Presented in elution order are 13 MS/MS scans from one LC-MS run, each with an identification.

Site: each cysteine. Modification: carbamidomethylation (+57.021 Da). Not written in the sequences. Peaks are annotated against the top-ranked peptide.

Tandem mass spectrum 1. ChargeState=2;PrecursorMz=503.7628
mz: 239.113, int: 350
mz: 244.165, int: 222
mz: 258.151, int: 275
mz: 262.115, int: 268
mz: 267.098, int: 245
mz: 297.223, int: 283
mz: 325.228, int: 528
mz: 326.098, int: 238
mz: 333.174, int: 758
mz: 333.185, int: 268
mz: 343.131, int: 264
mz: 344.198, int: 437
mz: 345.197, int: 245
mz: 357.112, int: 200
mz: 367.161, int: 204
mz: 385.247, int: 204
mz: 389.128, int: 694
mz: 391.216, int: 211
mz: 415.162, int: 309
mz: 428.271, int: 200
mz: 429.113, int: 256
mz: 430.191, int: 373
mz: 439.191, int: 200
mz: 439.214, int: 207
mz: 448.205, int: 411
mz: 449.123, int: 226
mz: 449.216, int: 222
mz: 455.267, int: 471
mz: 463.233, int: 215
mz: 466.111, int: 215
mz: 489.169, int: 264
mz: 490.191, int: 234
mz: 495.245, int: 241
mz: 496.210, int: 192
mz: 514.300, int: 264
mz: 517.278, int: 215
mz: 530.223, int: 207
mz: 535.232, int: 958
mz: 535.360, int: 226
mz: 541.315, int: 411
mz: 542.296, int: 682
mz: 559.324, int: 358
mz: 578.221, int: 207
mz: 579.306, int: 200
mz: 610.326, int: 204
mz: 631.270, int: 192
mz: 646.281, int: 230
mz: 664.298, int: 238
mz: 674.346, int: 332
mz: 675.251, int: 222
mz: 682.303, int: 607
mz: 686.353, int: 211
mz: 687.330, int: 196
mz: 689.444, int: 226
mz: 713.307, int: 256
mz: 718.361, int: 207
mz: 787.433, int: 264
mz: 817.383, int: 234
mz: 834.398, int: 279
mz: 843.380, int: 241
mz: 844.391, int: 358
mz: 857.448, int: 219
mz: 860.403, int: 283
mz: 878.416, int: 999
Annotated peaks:
- a(3), 297.223
- b(3), 325.228
- y(3), 333.174
- y(4)-H2O, 430.191
- y(4), 448.205
- parent-NH3 2+, 495.245
- b(5)-H2O, 541.315
- b(5)-NH3, 542.296
- b(5), 559.324
- y(6)-H2O, 664.298
- b(6), 674.346
- y(6), 682.303
- b(8)-NH3, 843.380
- b(8), 860.403
- y(8), 878.416
Putative peptide: KPVYADADK
Assignment confidence: fairly high
Modified residues: none
Bonds covered: 5 of 8
Observed mass: 1005.511 Da

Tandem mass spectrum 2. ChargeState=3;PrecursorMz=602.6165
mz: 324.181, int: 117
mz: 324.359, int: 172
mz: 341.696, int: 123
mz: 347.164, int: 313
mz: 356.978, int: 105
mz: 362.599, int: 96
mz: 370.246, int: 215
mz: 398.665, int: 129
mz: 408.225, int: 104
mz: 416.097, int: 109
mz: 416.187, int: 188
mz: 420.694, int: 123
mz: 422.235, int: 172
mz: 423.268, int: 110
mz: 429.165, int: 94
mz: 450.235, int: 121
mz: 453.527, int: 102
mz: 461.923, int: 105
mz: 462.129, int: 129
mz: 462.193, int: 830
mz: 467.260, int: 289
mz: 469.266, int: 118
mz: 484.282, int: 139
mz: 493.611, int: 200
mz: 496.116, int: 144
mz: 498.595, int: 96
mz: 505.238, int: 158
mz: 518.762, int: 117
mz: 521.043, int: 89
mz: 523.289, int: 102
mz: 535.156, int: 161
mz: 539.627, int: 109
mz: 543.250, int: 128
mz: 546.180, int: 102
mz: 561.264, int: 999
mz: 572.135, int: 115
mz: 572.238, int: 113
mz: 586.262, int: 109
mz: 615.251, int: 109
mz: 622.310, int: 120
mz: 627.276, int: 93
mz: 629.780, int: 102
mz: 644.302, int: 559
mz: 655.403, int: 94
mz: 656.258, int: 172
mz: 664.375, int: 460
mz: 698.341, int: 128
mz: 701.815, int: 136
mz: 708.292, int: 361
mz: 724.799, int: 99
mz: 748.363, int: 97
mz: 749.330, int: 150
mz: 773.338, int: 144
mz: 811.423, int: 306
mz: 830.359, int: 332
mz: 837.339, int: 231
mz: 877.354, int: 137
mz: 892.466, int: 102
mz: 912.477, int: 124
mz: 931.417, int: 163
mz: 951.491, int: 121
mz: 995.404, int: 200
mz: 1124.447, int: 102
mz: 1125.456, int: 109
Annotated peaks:
- b(6) 2+, 341.696
- y(3), 347.164
- b(3), 370.246
- y(4), 462.193
- b(4)-NH3, 467.260
- b(4), 484.282
- y(5)-H2O, 543.250
- y(5), 561.264
- b(6)-H2O, 664.375
- y(6), 708.292
- y(7)-CH4SO, 773.338
- b(7), 811.423
- y(15)-H2O 2+, 830.359
- y(7), 837.339
- b(8), 912.477
- b(9)-H2O, 951.491
- y(9), 995.404
- y(10), 1124.447
- y(10) iso1, 1125.456
Putative peptide: KQLNPTETGEM(ox)VDGDR
Assignment confidence: high
Modified residues: oxidation on M11
Bonds covered: 10 of 15
Protein match: Plasma protease C1 inhibitor (LOC106602690, A0A1S3RGH0)
Observed mass: 1804.828 Da

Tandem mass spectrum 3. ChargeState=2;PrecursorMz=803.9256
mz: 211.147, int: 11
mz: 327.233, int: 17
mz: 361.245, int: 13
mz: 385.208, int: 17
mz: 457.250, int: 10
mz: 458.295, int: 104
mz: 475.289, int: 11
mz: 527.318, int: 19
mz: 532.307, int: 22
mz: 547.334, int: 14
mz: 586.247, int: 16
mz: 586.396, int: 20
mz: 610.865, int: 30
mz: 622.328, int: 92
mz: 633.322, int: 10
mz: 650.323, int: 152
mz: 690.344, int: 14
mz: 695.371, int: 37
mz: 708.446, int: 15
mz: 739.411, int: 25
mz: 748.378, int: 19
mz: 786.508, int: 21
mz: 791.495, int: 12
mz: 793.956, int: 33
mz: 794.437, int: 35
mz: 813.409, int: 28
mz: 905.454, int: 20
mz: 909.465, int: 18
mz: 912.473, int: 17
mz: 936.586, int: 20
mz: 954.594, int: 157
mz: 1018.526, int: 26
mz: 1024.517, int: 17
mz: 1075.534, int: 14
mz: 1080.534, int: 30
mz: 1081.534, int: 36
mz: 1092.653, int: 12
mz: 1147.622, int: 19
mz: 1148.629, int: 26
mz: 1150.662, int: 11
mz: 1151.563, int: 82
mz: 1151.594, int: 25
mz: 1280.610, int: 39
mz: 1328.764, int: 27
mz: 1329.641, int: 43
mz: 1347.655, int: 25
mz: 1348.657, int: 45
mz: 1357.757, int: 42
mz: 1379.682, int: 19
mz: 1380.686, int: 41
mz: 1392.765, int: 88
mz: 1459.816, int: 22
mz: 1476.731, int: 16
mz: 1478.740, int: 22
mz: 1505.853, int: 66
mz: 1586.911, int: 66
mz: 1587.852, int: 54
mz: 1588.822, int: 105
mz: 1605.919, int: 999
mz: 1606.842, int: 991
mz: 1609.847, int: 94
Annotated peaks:
- b(2)-NH3, 211.147
- b(3), 327.233
- y(3), 361.245
- y(4), 475.289
- b(5), 527.318
- y(5), 532.307
- y(13) 2+, 690.344
- y(6), 695.371
- y(7), 794.437
- b(8), 813.409
- y(8), 909.465
- b(9), 912.473
- b(10), 1075.534
- y(10), 1080.534
- y(10) iso1, 1081.534
- y(11), 1151.563
- y(12), 1280.610
- b(13)-H2O, 1329.641
- b(13), 1347.655
- y(13), 1379.682
- y(14), 1478.740
- parent, 1606.842
Putative peptide: KVVEAGNDVYGNTIK
Assignment confidence: fairly high
Modified residues: none
Bonds covered: 12 of 14
Observed mass: 1605.837 Da

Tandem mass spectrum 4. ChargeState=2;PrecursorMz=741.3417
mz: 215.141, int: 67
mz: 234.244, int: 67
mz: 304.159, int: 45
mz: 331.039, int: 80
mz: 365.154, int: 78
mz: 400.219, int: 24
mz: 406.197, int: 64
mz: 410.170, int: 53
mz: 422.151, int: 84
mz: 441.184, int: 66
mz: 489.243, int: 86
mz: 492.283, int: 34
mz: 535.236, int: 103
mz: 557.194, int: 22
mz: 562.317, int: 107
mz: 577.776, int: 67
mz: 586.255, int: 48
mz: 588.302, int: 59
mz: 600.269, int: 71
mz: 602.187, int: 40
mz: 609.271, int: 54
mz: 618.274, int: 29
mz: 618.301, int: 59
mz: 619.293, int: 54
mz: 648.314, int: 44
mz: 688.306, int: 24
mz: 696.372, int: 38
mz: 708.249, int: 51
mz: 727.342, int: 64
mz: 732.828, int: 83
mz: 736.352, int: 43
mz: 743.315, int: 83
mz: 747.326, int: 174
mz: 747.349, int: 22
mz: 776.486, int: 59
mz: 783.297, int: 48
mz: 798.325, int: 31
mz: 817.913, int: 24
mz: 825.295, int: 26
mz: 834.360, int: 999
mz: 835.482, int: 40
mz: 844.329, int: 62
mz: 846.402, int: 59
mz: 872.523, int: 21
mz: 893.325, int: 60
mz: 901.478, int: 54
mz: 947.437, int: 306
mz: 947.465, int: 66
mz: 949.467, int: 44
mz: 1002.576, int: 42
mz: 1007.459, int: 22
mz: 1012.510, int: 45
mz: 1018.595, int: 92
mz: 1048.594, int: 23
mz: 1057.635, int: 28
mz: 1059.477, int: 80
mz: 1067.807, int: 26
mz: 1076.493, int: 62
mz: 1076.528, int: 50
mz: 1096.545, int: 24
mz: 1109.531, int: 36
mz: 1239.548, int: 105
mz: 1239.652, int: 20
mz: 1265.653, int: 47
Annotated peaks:
- a(2), 215.141
- y(2), 304.159
- b(3), 406.197
- y(4), 489.243
- b(4), 535.236
- y(5)-H2O, 600.269
- y(5), 618.274
- b(5), 648.314
- parent-NH3 2+, 732.828
- y(6), 747.326
- y(7), 834.360
- b(7)-H2O, 846.402
- y(8), 947.437
- y(9)-NH3, 1059.477
- y(9), 1076.493
- y(10), 1239.548
Putative peptide: IEYELSEEGQER
Assignment confidence: high
Modified residues: none
Bonds covered: 8 of 11
Observed mass: 1480.669 Da

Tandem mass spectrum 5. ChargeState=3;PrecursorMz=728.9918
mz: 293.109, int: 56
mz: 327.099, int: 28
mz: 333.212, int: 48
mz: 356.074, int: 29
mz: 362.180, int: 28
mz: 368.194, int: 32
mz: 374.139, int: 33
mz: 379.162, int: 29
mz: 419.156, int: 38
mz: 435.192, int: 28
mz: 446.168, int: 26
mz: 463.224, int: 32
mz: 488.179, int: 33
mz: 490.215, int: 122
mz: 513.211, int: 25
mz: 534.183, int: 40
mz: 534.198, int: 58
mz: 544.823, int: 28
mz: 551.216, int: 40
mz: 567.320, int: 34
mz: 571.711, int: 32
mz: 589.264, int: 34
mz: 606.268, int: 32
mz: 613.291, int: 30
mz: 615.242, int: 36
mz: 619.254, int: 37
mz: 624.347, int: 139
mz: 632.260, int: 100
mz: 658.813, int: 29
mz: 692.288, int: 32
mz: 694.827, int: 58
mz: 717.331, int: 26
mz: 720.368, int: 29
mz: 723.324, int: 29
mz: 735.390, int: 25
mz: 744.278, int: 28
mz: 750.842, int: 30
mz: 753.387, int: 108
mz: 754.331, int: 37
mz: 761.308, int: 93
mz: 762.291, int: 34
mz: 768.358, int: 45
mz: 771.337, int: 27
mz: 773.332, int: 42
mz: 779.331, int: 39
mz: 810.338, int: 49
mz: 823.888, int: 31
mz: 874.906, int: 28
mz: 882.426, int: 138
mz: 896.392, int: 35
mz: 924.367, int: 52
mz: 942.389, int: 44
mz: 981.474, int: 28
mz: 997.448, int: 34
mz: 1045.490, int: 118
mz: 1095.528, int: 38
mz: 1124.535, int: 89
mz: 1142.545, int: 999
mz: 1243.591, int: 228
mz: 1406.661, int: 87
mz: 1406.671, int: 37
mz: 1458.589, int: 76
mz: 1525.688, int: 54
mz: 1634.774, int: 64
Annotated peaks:
- y(3), 333.212
- y(7)-H2O 2+, 368.194
- int. TYN, 379.162
- b(4)-H2O, 419.156
- b(5)-NH3, 534.183
- b(5), 551.216
- y(5), 567.320
- y(11)-H2O 2+, 613.291
- y(6), 624.347
- b(6)-H2O, 632.260
- y(12)-H2O 2+, 694.827
- parent-NH3 3+, 723.324
- y(7)-H2O, 735.390
- y(7), 753.387
- b(7)-H2O, 761.308
- b(7)-NH3, 762.291
- y(13) 2+, 768.358
- b(7), 779.331
- y(15) 2+, 874.906
- y(8), 882.426
- b(8)-H2O, 924.367
- b(8), 942.389
- y(9), 1045.490
- y(10)-H2O, 1124.535
- y(10), 1142.545
- y(11), 1243.591
- y(12), 1406.661
- y(14), 1634.774
Putative peptide: DGTYNVEYTPYEEGPHSVK
Assignment confidence: high
Modified residues: none
Bonds covered: 12 of 18
Observed mass: 2183.954 Da

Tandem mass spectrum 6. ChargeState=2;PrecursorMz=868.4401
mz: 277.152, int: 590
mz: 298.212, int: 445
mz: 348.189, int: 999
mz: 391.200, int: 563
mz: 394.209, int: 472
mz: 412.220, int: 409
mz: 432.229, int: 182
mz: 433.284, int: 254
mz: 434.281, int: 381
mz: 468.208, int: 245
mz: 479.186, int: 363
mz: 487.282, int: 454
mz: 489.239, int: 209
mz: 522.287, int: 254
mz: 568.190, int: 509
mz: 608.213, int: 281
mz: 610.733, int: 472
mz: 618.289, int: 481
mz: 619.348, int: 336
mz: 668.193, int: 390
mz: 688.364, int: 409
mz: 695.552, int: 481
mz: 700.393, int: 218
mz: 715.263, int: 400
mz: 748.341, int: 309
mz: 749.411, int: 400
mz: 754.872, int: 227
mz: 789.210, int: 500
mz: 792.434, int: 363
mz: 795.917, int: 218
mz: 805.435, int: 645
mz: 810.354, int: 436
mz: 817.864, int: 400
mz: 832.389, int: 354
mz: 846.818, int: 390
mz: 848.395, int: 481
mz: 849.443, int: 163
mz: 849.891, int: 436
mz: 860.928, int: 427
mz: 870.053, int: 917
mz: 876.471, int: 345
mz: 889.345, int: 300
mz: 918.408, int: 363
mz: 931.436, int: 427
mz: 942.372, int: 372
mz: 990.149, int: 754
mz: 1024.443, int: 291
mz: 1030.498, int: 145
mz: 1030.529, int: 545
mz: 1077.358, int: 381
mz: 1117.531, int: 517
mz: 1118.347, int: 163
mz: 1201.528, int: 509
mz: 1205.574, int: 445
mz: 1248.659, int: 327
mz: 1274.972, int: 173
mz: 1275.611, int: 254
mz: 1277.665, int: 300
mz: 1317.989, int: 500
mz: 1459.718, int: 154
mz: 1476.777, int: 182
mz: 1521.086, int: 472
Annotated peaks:
- b(2), 277.152
- b(3), 348.189
- b(6), 619.348
- b(7)-H2O, 688.364
- b(8), 805.435
- y(8), 931.436
- y(9), 1030.498
- y(10), 1117.531
- b(12), 1248.659
- y(12), 1275.611
- y(14), 1459.718
Putative peptide: YIAIASSVVETNDPEK
Assignment confidence: fairly high
Modified residues: none
Bonds covered: 7 of 15
Observed mass: 1734.866 Da

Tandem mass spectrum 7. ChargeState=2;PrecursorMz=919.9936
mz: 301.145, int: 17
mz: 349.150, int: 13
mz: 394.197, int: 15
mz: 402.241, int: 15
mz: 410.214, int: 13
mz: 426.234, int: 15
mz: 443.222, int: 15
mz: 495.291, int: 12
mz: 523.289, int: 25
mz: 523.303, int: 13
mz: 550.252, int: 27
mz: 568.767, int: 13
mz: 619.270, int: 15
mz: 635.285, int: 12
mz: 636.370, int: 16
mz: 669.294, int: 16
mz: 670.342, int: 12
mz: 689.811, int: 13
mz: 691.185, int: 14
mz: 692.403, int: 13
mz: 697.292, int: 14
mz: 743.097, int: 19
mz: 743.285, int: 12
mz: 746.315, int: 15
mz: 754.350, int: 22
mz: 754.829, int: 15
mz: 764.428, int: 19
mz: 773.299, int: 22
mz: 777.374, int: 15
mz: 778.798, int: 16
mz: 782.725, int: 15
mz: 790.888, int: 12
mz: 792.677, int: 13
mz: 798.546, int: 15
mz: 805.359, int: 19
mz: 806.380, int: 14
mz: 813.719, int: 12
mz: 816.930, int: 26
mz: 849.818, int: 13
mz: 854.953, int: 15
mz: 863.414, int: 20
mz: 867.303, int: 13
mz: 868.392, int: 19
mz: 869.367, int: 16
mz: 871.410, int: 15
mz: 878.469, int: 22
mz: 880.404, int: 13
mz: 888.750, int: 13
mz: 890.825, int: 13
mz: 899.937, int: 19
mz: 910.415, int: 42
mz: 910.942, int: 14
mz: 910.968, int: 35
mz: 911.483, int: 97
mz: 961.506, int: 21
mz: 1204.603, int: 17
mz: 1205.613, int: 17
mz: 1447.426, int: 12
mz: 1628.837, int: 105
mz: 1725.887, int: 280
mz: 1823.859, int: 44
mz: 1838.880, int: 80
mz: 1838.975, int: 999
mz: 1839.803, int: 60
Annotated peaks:
- int. PNTI, 426.234
- a(5), 495.291
- b(5), 523.289
- b(6), 636.370
- y(6), 692.403
- b(7), 764.428
- b(8), 878.469
- parent-NH3 2+, 911.483
- y(9), 961.506
- y(15), 1628.837
- y(16), 1725.887
- parent, 1838.975
Putative peptide: LPPNTIQNGPDAVALYR
Assignment confidence: fairly high
Modified residues: none
Bonds covered: 7 of 16
Observed mass: 1837.973 Da

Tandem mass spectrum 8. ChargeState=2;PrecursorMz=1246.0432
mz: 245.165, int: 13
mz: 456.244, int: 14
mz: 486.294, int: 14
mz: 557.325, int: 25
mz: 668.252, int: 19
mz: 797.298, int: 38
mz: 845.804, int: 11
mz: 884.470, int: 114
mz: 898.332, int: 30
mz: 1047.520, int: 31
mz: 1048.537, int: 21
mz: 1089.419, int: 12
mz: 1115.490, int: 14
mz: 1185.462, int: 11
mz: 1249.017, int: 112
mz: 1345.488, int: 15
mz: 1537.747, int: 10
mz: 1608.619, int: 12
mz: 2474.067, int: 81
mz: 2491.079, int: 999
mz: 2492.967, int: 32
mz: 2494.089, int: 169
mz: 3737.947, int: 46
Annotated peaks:
- y(4), 486.294
- y(5), 557.325
- b(5), 668.252
- b(6), 797.298
- y(8), 884.470
- b(7), 898.332
- y(9), 1047.520
- b(10), 1185.462
- b(11), 1345.488
- parent, 2491.079
Putative peptide: VYCNMETGETCVYPTEAEIPK
Assignment confidence: fairly high
Modified residues: only the fixed ones
Bonds covered: 9 of 20
Observed mass: 2490.072 Da

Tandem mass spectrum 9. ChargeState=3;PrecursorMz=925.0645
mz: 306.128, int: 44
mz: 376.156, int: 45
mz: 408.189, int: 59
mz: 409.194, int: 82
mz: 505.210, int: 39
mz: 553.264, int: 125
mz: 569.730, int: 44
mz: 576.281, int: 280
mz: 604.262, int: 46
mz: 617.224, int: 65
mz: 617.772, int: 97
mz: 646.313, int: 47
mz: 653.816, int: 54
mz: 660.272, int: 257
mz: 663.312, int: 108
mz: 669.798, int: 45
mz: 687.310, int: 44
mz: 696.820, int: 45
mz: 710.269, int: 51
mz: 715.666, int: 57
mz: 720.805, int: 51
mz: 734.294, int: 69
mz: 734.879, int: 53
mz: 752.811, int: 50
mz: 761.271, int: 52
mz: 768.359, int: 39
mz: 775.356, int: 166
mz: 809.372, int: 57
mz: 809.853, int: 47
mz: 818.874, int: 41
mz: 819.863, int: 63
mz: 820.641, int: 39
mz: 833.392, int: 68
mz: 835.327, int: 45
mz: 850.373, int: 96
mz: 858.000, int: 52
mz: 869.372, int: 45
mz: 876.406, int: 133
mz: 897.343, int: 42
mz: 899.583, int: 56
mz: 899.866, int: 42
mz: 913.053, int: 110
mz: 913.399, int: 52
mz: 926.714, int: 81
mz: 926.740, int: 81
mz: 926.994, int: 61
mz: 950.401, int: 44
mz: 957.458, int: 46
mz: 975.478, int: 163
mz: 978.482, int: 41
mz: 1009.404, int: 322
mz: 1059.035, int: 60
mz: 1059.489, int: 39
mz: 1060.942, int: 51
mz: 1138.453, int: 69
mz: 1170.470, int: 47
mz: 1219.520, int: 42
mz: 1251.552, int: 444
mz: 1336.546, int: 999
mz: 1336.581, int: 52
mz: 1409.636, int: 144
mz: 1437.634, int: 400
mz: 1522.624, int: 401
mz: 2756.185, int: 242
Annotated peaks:
- int. VEM(ox), 376.156
- y(3), 408.189
- y(9) 2+, 505.210
- y(10) 2+, 569.730
- y(5), 576.281
- int. PTECE, 617.224
- y(12)-NH3 2+, 660.272
- y(6), 663.312
- y(13)-H2O 2+, 752.811
- b(7), 775.356
- y(14) 2+, 835.327
- b(8), 876.406
- y(15) 2+, 899.866
- b(9)-H2O, 957.458
- b(9), 975.478
- y(9), 1009.404
- y(10), 1138.453
- b(11), 1251.552
- y(12), 1336.546
- a(12), 1409.636
- b(12), 1437.634
- y(13), 1522.624
Putative peptide: YPLDSQATVEM(ox)WPTECEGSPACTK
Assignment confidence: fairly high
Modified residues: oxidation on M11
Bonds covered: 11 of 23
Observed mass: 2772.172 Da

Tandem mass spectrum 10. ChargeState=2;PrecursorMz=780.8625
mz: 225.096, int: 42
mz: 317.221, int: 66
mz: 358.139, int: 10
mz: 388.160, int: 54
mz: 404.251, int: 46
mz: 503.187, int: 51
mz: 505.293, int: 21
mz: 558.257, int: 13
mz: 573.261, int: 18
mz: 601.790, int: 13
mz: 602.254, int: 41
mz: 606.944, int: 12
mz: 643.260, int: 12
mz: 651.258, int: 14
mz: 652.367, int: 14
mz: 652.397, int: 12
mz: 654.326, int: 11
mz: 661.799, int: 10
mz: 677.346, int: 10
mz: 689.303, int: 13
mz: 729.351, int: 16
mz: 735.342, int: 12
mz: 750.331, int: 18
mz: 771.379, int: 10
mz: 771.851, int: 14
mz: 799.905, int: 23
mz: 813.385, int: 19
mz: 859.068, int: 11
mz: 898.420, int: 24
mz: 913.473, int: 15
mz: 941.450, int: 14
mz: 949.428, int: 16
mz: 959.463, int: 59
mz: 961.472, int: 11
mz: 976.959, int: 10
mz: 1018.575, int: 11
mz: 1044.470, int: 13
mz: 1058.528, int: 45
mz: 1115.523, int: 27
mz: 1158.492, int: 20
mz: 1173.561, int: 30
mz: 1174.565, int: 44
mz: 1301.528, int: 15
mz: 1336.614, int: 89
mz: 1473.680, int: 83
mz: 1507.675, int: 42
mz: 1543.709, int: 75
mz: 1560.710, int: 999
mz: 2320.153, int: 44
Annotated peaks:
- b(2), 225.096
- y(3), 317.221
- b(3), 388.160
- y(4), 404.251
- b(4), 503.187
- y(5), 505.293
- b(5), 602.254
- b(11) 2+, 651.258
- y(6), 652.367
- parent-H2O 2+, 771.851
- y(8)-H2O, 941.450
- y(8), 959.463
- y(9), 1058.528
- y(10), 1173.561
- b(11), 1301.528
- y(11), 1336.614
- y(12), 1473.680
- parent, 1560.710
Putative peptide: SHYDVFCFTSGLK
Assignment confidence: high
Modified residues: only the fixed ones
Bonds covered: 10 of 12
Observed mass: 1559.710 Da

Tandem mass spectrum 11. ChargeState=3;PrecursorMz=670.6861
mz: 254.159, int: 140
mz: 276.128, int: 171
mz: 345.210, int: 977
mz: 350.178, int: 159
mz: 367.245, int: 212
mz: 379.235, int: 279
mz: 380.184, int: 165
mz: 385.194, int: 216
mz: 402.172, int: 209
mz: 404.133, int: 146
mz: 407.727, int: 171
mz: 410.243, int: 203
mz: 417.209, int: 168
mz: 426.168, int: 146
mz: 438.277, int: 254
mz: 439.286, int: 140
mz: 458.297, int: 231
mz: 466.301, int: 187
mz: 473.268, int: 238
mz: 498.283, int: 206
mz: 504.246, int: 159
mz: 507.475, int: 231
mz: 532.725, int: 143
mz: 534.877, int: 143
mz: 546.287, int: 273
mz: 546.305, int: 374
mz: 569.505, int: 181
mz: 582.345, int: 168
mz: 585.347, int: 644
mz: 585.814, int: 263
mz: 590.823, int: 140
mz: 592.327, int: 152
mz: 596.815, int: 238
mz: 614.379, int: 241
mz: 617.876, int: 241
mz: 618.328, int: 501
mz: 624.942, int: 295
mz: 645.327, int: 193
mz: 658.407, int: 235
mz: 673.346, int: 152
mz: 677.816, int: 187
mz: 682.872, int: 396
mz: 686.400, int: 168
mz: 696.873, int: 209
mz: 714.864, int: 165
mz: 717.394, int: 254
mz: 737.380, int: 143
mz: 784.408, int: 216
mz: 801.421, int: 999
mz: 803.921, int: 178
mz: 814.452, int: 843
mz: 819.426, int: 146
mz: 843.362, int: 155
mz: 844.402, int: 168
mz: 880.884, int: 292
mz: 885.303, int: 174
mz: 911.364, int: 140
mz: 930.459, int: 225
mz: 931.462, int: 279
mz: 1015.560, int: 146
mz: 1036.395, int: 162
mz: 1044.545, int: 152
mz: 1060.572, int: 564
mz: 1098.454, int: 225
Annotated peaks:
- b(2), 254.159
- y(3), 345.210
- y(7) 2+, 407.727
- y(4), 458.297
- int. PVTFT, 546.287
- y(5), 618.328
- b(12) 2+, 696.873
- y(6), 717.394
- y(7), 814.452
Putative peptide: RPVTFTDEIHPVCLPTK
Assignment confidence: fairly high
Modified residues: only the fixed ones
Bonds covered: 6 of 16
Observed mass: 2009.036 Da

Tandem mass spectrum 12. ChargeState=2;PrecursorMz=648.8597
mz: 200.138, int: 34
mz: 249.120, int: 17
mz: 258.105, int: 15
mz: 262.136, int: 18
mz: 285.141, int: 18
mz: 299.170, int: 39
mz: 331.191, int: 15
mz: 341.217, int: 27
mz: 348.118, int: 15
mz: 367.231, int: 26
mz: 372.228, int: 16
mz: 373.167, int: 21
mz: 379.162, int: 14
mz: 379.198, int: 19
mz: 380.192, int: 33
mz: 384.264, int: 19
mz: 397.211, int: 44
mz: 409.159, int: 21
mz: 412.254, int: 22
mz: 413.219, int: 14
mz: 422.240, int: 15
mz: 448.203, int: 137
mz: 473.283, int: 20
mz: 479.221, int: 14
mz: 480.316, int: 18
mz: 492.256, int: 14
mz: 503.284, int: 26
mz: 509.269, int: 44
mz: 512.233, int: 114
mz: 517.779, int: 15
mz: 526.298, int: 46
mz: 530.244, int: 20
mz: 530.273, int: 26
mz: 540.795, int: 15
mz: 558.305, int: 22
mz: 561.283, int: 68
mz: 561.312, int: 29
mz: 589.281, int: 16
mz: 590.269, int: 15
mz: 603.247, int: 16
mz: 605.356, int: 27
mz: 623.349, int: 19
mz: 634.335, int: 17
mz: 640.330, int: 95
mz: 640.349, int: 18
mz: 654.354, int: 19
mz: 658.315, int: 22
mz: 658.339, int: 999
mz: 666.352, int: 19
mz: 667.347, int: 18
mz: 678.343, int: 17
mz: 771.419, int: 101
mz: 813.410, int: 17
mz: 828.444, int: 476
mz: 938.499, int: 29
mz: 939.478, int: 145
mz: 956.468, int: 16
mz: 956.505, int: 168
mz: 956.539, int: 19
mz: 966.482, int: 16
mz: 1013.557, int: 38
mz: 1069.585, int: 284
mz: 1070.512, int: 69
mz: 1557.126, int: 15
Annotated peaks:
- a(2), 200.138
- y(2), 262.136
- int. LQG, 299.170
- b(3), 341.217
- y(3)-H2O, 373.167
- int. ILQG, 412.254
- y(4), 448.203
- b(5)-NH3, 509.269
- int. PLGED, 512.233
- b(5), 526.298
- y(5), 561.283
- y(6)-H2O, 640.330
- parent-NH3 2+, 640.349
- y(6), 658.339
- y(7), 771.419
- y(8), 828.444
- y(9)-H2O, 938.499
- y(9)-NH3, 939.478
- y(9), 956.505
- y(10), 1069.585
Putative peptide: NILQGLPLGEDK
Assignment confidence: high
Modified residues: none
Bonds covered: 8 of 11
Protein match: Dystroglycan 1 (LOC106565061, A0A1S3L866)
Observed mass: 1295.705 Da

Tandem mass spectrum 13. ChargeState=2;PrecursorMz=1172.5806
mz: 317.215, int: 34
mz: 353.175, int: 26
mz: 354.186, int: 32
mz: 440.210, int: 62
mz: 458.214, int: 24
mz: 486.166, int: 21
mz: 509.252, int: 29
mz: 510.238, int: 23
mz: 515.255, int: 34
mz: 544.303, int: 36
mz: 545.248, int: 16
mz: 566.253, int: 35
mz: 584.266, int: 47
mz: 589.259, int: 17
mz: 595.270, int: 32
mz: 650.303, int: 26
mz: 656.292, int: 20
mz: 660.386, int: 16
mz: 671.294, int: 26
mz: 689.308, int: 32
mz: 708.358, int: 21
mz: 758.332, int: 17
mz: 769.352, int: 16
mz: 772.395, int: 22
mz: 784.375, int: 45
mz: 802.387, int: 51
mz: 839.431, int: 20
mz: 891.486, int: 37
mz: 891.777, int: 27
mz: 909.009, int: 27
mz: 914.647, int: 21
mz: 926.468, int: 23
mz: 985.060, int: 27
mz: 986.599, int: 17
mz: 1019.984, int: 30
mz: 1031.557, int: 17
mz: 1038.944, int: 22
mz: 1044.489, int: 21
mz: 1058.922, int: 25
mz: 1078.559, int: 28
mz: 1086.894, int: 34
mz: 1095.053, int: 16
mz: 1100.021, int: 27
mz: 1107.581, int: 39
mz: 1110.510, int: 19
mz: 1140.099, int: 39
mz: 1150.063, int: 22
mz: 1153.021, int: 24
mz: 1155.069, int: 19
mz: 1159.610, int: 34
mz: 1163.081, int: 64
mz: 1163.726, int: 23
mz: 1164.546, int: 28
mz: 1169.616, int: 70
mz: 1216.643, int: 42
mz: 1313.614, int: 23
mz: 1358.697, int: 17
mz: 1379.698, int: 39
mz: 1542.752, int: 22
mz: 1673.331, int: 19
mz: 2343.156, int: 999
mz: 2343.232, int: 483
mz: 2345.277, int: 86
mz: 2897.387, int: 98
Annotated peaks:
- y(3), 317.215
- b(3)-H2O, 353.175
- b(4)-H2O, 440.210
- b(4), 458.214
- b(5), 545.248
- b(6)-H2O, 584.266
- y(6), 660.386
- b(7)-H2O, 671.294
- b(7), 689.308
- y(7)-NH3, 772.395
- b(8)-H2O, 784.375
- b(8), 802.387
- y(9), 1031.557
- b(10)-H2O, 1110.510
- y(10), 1159.610
- y(11), 1216.643
- b(12), 1313.614
- y(12), 1379.698
- y(13), 1542.752
Putative peptide: EQLSSGSLYYGQELETLEGIK
Assignment confidence: fairly high
Modified residues: none
Bonds covered: 10 of 20
Observed mass: 2343.147 Da

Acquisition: Protease for the digest: trypsin. Instrument used: timsTOF Pro.